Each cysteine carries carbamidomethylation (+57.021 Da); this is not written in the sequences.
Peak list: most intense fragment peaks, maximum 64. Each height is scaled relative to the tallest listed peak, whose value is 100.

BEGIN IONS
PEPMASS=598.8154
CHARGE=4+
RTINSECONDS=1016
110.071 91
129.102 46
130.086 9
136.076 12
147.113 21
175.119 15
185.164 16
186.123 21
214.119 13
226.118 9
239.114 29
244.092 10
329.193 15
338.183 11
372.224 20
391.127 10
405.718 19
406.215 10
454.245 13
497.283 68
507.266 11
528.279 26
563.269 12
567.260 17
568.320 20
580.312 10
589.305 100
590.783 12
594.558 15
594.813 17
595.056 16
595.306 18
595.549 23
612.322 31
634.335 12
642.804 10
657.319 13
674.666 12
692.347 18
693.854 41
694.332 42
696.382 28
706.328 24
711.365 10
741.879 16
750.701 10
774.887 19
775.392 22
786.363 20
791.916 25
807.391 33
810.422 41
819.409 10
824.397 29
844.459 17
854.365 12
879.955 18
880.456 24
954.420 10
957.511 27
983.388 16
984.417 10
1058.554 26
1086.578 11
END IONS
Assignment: RPAGSVQNPVYHNQPLHPAPGR
Estimated confidence: near certain
Monoisotopic mass: 2391.2308 Da
Mass error: +0.7 ppm
Explained intensity: 42%
Cleavages seen: 12 of 21
Protein: Epidermal growth factor receptor (Egfr, Q01279)
Order not fixed by the main ion series: R1-V6, N13-Q14, P15-L16, P18-A19, P20-G21
Assignments:
110.071 Imm-H
136.076 Imm-Y
175.119 y(1)
226.118 internal PAG
329.193 y(3)
405.718 b(8)^2
454.245 b(9)^2
497.283 y(5)
528.279 y(14)^3
568.320 b(6)
594.558 precursor-NH3^4
594.813 precursor-NH3^4+i
612.322 y(11)^2
693.854 y(12)^2
696.382 b(7)
774.887 b(14)^2
775.392 b(14)^2+i
791.916 y(14)^2
810.422 b(8)
879.955 b(16)^2
880.456 b(16)^2+i
1086.578 y(10)

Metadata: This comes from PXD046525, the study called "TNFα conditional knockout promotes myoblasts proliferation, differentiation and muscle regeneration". Material from Mus musculus was analysed. Sample conditions: material: primary myoblasts; genotype: floxed control (Tnf flox); time: 2 days differentiation; extract: nuclear protein fraction. Proteolysis: trypsin. Data were collected with HCD fragmentation on Orbitrap Exploris 480.